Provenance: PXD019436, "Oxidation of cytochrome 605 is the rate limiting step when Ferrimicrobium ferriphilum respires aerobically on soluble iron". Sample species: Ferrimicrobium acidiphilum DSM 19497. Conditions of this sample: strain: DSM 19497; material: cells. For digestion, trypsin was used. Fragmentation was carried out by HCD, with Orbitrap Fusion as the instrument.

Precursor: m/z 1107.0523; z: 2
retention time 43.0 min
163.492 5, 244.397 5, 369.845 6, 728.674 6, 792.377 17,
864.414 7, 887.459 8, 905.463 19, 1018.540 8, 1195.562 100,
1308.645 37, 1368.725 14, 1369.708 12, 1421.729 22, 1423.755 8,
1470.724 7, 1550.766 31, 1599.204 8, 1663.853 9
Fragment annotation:
y8	864.414
y11 +SPF	1195.562
y12 +L	1308.645
y13 +L	1421.729
y14 +Q[Deamidated]	1550.766
y15 +I	1663.853
b7	792.377
b8 +L	905.463
b9 +L	1018.540
b8-18	887.459
Sequences that fit: {"VAESYIQ[Deamidated]LLSPFDESSTVAR": 0.90}
Theoretical neutral mass: 2212.0899 Da; Mass error: +0.0 ppm; Bond coverage: 6 of 19; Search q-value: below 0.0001; Observed mass: 2212.090 Da; Residues whose order the peaks leave open: V1-Y5, S10-F12, D13-R20